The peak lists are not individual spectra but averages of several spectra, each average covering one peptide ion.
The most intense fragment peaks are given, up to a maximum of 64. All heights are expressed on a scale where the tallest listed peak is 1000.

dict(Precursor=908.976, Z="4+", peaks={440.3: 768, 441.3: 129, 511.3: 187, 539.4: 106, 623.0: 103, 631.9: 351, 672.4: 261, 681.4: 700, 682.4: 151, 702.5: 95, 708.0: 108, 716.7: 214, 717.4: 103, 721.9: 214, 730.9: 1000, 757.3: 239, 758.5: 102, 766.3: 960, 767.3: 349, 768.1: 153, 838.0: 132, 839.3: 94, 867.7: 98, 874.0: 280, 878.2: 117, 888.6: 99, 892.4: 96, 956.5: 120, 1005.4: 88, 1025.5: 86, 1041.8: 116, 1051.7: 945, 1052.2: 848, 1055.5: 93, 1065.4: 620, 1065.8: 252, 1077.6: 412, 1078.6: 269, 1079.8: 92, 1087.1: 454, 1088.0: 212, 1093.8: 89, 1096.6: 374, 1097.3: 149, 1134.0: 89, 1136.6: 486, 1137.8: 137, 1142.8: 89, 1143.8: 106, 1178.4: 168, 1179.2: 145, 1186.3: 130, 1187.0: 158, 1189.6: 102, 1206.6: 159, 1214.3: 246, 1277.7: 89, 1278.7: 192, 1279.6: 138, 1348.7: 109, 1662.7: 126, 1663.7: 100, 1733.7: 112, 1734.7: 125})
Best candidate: VRYEQSVAEEAVVAPVVEETVAAEPIVQEAPAPR
Estimated probability: 90%
Other candidates: -
Molecular formula: C160H258N42O54
Calculated monoisotopic mass: 3631.8734 Da
Backbone bonds with an ion: 12 of 33
Species: Escherichia coli
Order not shown by the fragments: V1-A11, P15-T20, P25-I26, V27-E29, P31-R34
Labelled peaks: 440.3 = y4, 511.3 = y5, 867.7 = y8, 1077.6 = y10, 539.4 = y10²⁺, 1206.6 = y11, 1277.7 = y12, 1348.7 = y13, 1051.7 = y20²⁺, 1087.1 = y21²⁺, 1136.6 = y22²⁺, 1186.3 = y23²⁺, 631.9 = b11²⁺, 681.4 = b12²⁺, 730.9 = b13²⁺, 766.3 = b14²⁺, 1093.8 = b20²⁺, 1214.3 = b23²⁺, 1278.7 = b24²⁺, 1189.6 = y11-NH3, 441.3 = y4 13C, 1078.6 = y10 13C

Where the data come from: The sample is from Escherichia coli. The method of fragmentation was CID. Fragment masses are of low resolution, good to about 0.5 m/z.